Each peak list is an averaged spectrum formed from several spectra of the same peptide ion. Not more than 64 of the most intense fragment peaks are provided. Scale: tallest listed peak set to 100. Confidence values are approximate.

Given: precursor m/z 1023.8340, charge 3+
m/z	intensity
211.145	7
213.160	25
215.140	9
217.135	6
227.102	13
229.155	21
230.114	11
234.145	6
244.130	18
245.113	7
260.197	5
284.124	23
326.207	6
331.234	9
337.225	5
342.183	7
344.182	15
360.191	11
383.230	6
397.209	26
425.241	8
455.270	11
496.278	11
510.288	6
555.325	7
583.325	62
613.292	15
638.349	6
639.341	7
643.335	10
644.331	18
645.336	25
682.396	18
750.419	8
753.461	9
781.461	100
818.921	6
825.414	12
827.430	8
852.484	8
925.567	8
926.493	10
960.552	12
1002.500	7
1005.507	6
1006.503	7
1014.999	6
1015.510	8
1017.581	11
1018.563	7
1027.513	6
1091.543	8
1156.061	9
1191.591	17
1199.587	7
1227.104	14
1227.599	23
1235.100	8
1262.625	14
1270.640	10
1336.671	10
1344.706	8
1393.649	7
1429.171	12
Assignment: VLADM(ox)AAAEQELEQAFERWEYLEALK
Probability correct: 90%
Alternatives: none found
Modifications: oxidation on M5 | Formula: C137H209N33O45S | Monoisotopic mass: 3068.4801 Da | Intensity explained: 19% | Cleavages seen: 10 of 25 | Protein: ATP-binding protein Uup (uup, P43672) | Residues: 607-632 | Protein's organism: Escherichia coli
What each peak is:
211.145	7	?
213.160	25	b2
215.140	9	?
217.135	6	?
227.102	13	?
229.155	21	?
230.114	11	?
234.145	6	?
244.130	18	?
245.113	7	?
260.197	5	y2
284.124	23	?
326.207	6	?
331.234	9	y3
337.225	5	?
342.183	7	?
344.182	15	?
360.191	11	?
383.230	6	?
397.209	26	?
425.241	8	?
455.270	11	?
496.278	11	?
510.288	6	?
555.325	7	?
583.325	62	?
613.292	15	?
638.349	6	?
639.341	7	?
643.335	10	?
644.331	18	?
645.336	25	?
682.396	18	?
750.419	8	?
753.461	9	?
781.461	100	?
818.921	6	?
825.414	12	?
827.430	8	?
852.484	8	?
925.567	8	?
926.493	10	?
960.552	12	?
1002.500	7	p-CH4SO+++
1005.507	6	?
1006.503	7	?
1014.999	6	?
1015.510	8	?
1017.581	11	?
1018.563	7	?
1027.513	6	y16++
1091.543	8	y17++
1156.061	9	y18++
1191.591	17	y19++
1199.587	7	?
1227.104	14	y20++
1227.599	23	y20++ isotope
1235.100	8	?
1262.625	14	y21++
1270.640	10	?
1336.671	10	?
1344.706	8	?
1393.649	7	y23++
1429.171	12	y24++

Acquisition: This one is from Escherichia coli. Frag. method: HCD.